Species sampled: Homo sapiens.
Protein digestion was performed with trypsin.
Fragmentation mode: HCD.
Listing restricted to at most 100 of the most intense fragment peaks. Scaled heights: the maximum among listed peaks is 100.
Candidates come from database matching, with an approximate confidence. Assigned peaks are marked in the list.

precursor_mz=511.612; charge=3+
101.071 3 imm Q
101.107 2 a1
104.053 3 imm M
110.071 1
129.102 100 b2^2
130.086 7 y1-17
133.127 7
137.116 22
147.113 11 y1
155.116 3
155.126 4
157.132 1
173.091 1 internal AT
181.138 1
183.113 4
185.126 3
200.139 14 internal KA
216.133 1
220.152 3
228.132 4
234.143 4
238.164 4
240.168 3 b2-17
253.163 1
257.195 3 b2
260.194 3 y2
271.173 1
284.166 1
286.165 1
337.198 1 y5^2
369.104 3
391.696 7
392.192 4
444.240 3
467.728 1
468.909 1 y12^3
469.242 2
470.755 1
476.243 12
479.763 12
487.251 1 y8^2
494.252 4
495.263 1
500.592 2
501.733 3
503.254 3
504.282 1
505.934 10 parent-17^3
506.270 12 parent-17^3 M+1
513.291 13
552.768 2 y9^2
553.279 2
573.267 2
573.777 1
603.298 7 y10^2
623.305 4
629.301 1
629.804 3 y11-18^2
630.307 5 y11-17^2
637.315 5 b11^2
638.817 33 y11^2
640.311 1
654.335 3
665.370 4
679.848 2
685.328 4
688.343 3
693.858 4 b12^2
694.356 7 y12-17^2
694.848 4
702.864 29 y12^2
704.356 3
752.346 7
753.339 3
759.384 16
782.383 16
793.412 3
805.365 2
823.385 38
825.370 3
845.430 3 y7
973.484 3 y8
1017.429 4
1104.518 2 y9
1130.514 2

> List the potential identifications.
KKATMQGDREQLK
P(correct): 99%
Not ruled out: n/a